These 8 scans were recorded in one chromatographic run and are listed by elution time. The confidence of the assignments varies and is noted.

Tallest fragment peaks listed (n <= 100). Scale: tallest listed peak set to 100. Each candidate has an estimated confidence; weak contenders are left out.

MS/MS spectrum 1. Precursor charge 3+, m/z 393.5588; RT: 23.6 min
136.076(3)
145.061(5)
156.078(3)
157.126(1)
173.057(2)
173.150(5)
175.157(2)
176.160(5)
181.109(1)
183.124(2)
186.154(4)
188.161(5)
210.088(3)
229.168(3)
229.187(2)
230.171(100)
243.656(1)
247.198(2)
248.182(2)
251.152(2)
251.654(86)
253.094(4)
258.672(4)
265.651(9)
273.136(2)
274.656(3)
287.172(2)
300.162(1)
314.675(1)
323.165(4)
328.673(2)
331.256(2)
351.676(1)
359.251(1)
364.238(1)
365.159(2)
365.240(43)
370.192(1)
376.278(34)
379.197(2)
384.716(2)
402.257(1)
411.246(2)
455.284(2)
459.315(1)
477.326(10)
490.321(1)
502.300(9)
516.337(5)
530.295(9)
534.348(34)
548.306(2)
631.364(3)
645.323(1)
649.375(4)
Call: [TMT6plex]-MAS[Dehydrated]GSGTK[TMT6plex]
Estimated probability: 15%
Other contenders: [TMT6plex]-MASGS[Dehydrated]GTK[TMT6plex] [15%]; another sequence or form [70%]
Same sequence; the site is what is uncertain.
Ion assignments (first sequence):
230.171: whole tag
258.672: y_3-18(2+)
359.251: y_1-17
376.278: y_1
459.315: y_2-18
477.326: y_2
516.337: y_3-18
534.348: y_3
645.323: b_5

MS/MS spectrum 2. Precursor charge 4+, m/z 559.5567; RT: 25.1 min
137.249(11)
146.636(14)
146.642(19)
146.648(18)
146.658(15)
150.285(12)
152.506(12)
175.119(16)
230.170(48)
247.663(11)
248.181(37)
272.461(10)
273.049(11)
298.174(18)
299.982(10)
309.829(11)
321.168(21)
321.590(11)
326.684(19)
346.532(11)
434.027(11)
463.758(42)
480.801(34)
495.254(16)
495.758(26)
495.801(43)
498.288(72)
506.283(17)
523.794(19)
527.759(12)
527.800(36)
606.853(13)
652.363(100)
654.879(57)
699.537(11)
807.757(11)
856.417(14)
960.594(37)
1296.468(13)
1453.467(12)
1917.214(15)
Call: [TMT6plex]-PGGGPGM[Oxidation]GAPGGHPK[TMT6plex]PPHR
Estimated probability: 85%
Other contenders: another sequence or form [15%]
Calculated mass: 2234.1897 Da | Mass error: +3.6 ppm | Residues the ladder does not order: P1-G4, P5-G6, M7-G8, P10-H13, P14-K15, P16-H18
Ion assignments:
175.119: y_1
230.170: whole tag
480.801: y_6(2+)
498.288: b_4
506.283: y_4
652.363: b_6
654.879: y_10(2+)
856.417: b_8
960.594: y_6

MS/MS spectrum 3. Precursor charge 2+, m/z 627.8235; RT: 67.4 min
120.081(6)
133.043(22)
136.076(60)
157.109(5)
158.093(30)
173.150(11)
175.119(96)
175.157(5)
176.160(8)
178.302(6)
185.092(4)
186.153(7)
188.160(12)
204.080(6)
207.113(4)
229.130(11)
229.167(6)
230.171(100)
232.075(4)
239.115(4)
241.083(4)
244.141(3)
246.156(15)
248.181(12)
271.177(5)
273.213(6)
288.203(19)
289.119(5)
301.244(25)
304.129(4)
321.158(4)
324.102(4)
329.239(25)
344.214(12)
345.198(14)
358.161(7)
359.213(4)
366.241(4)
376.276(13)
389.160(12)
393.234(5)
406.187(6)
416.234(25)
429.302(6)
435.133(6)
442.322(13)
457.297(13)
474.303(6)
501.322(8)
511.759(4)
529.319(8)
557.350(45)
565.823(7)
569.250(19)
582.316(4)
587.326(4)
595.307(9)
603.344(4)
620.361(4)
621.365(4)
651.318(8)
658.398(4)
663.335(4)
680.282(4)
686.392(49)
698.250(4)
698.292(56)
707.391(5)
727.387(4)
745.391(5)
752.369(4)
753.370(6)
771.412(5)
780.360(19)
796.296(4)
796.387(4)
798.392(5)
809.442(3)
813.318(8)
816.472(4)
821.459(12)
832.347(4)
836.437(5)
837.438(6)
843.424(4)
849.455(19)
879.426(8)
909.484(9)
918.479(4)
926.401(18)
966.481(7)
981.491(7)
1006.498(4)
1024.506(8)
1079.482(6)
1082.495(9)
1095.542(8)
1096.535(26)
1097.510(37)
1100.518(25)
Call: [TMT6plex]-VLDEYC[Carbamidomethyl]AR
Estimated probability: 99%
Calculated mass: 1253.6277 Da | Mass error: +3.8 ppm | Cleavage: one end was not made by the enzyme | Residues the ladder does not order: none
Ion assignments:
133.043: C(cam) immonium
136.076: Y immonium
157.109: y_1-18
158.093: y_1-17
175.119: y_1
204.080: C[Carbamidomethyl]A-28 internal
229.130: y_2-17
230.171: whole tag
232.075: C[Carbamidomethyl]A internal
246.156: y_2
301.244: a_1
324.102: YC[Carbamidomethyl] internal
329.239: b_1
358.161: LDE internal
389.160: y_3-17
406.187: y_3
442.322: b_2
557.350: b_3
569.250: y_4
658.398: a_4
680.282: y_5-18
686.392: b_4
698.292: y_5
796.296: y_6-17
813.318: y_6
821.459: a_5
849.455: b_5
926.401: y_7

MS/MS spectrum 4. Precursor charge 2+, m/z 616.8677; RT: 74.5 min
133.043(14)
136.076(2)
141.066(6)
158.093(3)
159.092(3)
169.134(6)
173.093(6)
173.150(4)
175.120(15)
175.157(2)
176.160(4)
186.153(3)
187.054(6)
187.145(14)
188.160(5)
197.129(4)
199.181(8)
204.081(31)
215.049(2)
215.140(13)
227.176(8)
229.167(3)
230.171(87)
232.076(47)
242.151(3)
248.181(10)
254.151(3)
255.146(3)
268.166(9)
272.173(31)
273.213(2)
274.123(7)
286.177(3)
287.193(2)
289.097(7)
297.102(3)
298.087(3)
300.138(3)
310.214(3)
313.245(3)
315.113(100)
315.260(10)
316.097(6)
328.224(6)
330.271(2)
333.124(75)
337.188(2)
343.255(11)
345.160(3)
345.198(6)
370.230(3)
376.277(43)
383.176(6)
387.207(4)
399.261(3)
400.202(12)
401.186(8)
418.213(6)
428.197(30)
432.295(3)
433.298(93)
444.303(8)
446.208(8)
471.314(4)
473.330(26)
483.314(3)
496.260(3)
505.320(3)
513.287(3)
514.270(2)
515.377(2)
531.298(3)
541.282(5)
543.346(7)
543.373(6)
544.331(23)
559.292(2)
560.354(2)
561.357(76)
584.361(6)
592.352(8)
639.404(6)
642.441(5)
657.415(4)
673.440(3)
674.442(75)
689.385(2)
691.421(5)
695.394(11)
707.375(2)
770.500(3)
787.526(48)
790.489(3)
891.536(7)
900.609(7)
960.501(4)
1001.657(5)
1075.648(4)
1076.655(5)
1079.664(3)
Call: C[Carbamidomethyl]ATILLQGK[TMT6plex]
Estimated probability: 99%
Calculated mass: 1231.7161 Da | Mass error: +3.8 ppm | Residues the ladder does not order: C1-A2
Ion assignments:
133.043: a_1
173.093: AT internal
187.145: TI-28 internal
197.129: TI-18 internal
199.181: IL-28 internal
204.081: a_2
215.140: TI internal
227.176: IL internal
230.171: whole tag
232.076: b_2
242.151: LQ internal
268.166: ATI-18 internal
286.177: ATI internal
310.214: TIL-18 internal
315.113: b_3-18
328.224: TIL internal
333.124: b_3
376.277: y_1
399.261: ATIL internal
418.213: a_4
428.197: b_4-18
433.298: y_2
446.208: b_4
531.298: a_5
541.282: b_5-18
543.346: y_3-18
544.331: y_3-17
559.292: b_5
561.357: y_3
657.415: y_4-17
674.442: y_4
770.500: y_5-17
787.526: y_5
900.609: y_6
1001.657: y_7

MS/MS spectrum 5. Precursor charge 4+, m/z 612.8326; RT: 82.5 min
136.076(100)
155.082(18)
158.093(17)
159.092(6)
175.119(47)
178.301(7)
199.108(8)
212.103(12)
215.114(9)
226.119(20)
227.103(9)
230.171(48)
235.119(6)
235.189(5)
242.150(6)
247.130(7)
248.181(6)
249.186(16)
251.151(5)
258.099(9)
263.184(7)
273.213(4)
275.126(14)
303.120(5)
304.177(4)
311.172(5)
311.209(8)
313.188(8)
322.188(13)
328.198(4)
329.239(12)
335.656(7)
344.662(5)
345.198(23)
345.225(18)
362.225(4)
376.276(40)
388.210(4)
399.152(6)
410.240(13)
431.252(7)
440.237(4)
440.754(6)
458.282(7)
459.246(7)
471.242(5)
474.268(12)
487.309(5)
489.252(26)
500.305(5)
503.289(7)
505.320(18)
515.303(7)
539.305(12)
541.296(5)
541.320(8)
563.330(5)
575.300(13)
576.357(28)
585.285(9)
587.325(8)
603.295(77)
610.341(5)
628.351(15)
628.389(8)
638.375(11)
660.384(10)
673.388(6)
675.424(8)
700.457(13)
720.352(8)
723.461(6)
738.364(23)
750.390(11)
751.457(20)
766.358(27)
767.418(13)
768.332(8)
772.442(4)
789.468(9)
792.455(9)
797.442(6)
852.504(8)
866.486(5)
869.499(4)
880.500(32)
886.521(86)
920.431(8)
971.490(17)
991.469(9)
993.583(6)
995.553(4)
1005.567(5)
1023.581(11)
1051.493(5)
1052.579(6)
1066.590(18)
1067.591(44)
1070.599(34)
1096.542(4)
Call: no confident match

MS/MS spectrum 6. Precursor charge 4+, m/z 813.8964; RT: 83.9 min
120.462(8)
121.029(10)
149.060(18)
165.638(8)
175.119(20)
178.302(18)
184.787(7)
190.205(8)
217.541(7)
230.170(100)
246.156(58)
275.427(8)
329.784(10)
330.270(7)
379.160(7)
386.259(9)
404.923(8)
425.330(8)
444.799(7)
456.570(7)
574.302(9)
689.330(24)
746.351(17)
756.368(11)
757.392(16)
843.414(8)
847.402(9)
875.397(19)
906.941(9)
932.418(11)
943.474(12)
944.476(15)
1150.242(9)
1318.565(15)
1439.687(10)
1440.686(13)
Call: [TMT6plex]-NTEDGEGQEEHK[TMT6plex]PQEETVTFFDAR picked at isotope +1
Estimated probability: 90%
Calculated mass: 3250.5420 Da | Residues the ladder does not order: N1-E3, Q8-E10, H11-K12, P13-V18, T19-D22
Ion assignments:
175.119: y_1
230.170: whole tag
246.156: y_2
574.302: b_3
689.330: b_4
746.351: b_5
756.368: y_6
847.402: a_6
875.397: b_6
906.941: b_12(2+)
932.418: b_7
1318.565: b_10
1439.687: y_12
1440.686: y_12 iso1

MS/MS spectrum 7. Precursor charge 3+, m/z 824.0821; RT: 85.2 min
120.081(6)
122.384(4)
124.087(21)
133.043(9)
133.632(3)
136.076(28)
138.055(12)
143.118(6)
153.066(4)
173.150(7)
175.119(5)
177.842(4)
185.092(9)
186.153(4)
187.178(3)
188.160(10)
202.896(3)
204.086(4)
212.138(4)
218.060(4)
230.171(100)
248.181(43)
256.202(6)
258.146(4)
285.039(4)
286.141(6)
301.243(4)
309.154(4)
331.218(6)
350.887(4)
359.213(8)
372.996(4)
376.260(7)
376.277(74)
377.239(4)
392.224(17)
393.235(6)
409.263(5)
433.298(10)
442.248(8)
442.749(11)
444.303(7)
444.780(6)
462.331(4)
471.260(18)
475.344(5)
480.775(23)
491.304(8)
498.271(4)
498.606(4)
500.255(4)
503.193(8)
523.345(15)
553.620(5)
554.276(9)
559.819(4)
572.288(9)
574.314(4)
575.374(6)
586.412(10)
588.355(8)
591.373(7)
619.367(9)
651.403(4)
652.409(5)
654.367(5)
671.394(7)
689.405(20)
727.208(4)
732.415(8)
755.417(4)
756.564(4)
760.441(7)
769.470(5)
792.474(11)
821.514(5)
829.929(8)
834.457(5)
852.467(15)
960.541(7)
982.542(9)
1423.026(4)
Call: [TMT6plex]-TIGSTYM[Oxidation]AASGLNDSTYDK[TMT6plex] picked at isotope +1
Estimated probability: 99%
Calculated mass: 2468.2147 Da | Residues the ladder does not order: G3-S4, M7-S15
Ion assignments:
136.076: Y immonium
230.171: whole tag
258.146: IGS internal
331.218: b_1
376.277: y_1
444.303: b_2
491.304: y_2
588.355: b_4
654.367: y_3
671.394: b_5-18
689.405: b_5
755.417: y_4
834.457: b_6-18
852.467: b_6

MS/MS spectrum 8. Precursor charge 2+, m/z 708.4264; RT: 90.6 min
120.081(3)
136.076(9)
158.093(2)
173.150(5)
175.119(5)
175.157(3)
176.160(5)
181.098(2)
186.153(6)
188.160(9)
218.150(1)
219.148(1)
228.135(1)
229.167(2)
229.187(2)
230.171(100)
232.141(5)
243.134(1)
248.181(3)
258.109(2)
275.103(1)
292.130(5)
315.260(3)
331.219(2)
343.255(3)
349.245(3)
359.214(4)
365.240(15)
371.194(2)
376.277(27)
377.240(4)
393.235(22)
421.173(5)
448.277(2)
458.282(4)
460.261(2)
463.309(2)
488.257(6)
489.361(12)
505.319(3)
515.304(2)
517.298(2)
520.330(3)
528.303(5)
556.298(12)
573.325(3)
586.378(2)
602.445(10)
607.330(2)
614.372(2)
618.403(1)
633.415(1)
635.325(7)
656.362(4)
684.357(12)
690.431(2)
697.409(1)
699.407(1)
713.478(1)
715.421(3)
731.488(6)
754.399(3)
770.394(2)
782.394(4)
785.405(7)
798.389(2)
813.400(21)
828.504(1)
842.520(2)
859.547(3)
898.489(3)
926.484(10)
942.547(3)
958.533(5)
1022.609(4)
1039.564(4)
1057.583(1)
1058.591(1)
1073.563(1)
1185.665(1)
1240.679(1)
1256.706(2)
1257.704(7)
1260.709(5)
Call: [TMT6plex]-YYQELLK[TMT6plex] picked at isotope +1
Estimated probability: 99%
Calculated mass: 1413.8273 Da | Residues the ladder does not order: none
Ion assignments:
136.076: Y immonium
230.171: whole tag
365.240: a_1
371.194: QEL internal
376.277: y_1
393.235: b_1
421.173: YQE internal
489.361: y_2
528.303: a_2
556.298: b_2
602.445: y_3
656.362: a_3
684.357: b_3
699.407: parent-17(2+)
713.478: y_4-18
731.488: y_4
785.405: a_4
813.400: b_4
842.520: y_5-17
859.547: y_5
898.489: a_5
926.484: b_5
1022.609: y_6
1039.564: b_6

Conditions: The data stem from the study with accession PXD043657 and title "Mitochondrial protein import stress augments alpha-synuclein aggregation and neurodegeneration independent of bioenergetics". Derived from Mus musculus. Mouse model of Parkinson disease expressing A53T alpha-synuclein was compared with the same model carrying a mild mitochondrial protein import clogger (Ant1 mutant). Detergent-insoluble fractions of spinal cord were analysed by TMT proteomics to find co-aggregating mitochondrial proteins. Sample details: material: spinal cord, Triton X-100 insoluble fraction; extract: 0.5% Triton X-100 insoluble fraction. The proteins underwent trypsin digestion. Spectra were acquired on Orbitrap Fusion Lumos.